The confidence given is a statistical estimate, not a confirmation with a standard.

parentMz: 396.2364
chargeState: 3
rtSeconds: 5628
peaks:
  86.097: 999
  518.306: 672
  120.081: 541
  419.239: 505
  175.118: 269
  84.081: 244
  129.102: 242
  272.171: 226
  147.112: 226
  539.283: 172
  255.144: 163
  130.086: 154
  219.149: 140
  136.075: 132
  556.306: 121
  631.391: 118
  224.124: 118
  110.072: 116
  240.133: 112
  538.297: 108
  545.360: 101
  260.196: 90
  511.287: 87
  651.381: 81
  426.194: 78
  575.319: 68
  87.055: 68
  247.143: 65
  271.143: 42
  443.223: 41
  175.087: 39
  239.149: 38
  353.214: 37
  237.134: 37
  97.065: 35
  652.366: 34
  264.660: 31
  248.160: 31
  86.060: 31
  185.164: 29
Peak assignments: 84.081 is K-NH3 immonium, 86.097 is L/I immonium, 120.081 is b2-H2O 2+, 175.118 is y1, 219.149 is internal-VF-CO, 239.149 is b2-H2O, 240.133 is b2-NH3, 247.143 is internal-VF, 255.144 is y2-NH3, 272.171 is y2, 419.239 is y3, 426.194 is b4-NH3, 443.223 is b4, 518.306 is y4, 538.297 is b5-H2O, 539.283 is b5-NH3, 556.306 is b5, 631.391 is y5, 651.381 is b6-H2O, 652.366 is b6-NH3
Likeliest peptide: QKGEILVFPR
Match confidence: high
Chemical formula: C55H91N15O14
Theoretical neutral mass: 1185.6870 Da
Matched intensity: 73%
Bonds covered: 6 of 9
Species: Saccharomyces cerevisiae
Measured neutral mass: 1185.687 Da
Order not shown by the fragments: Q1-E4

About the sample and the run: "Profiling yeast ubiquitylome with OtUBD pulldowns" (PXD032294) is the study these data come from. Organism(s): Saccharomyces cerevisiae. Sample details: material: whole cell lysate, affinity pulldown eluate; medium: YPD; time: mid-exponential phase. The enzyme used for digestion was trypsin. The instrument was Q Exactive.